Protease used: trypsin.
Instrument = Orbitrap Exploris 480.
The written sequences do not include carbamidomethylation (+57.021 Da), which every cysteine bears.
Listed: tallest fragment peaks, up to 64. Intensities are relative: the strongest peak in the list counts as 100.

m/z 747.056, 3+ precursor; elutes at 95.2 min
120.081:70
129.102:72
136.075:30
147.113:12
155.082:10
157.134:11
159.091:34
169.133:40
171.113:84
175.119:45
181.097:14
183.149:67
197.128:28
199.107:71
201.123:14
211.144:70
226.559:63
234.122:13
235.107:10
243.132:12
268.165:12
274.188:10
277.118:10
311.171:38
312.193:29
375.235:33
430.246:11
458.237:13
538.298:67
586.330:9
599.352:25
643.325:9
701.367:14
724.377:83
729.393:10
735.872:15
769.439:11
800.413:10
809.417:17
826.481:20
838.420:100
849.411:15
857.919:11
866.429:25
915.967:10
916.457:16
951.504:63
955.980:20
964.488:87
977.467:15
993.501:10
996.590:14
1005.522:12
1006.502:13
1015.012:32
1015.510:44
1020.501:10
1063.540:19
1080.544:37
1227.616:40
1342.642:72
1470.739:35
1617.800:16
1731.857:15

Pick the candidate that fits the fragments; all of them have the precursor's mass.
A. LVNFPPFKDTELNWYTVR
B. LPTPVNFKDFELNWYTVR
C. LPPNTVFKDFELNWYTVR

Candidate B. Matched b and y ions: 10 for A, 21 for B and 19 for C.

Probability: 99%
Explained peaks: imm. F = 120.081 | imm. Y = 136.075 | imm. W = 159.091 | internal PV-28 = 169.133 | internal PT-28 = 171.113 | y1 = 175.119 | internal PT-18 = 181.097 | a2 = 183.149 | internal PV = 197.128 | internal PT = 199.107 | internal TV = 201.123 | b2 = 211.144 | internal EL = 243.132 | y2 = 274.188 | internal FE = 277.118 | internal PVN = 311.171 | b3 = 312.193 | y3 = 375.235 | internal PVNF = 458.237 | y4 = 538.298 | internal PVNFK = 586.330 | y15(3+) = 643.325 | y5 = 724.377 | y11(2+) = 735.872 | y6 = 838.420 | y13-17(2+) = 857.919 | y13(2+) = 866.429 | y14(2+) = 915.967 | y7 = 951.504 | y15-17(2+) = 955.980 | y15(2+) = 964.488 | y16-17(2+) = 1006.502 | y16(2+) = 1015.012 | y16(2+) M+1 = 1015.510 | y17(2+) = 1063.540 | y8 = 1080.544 | y9 = 1227.616 | y10 = 1342.642 | y11 = 1470.739 | y12 = 1617.800 | y13 = 1731.857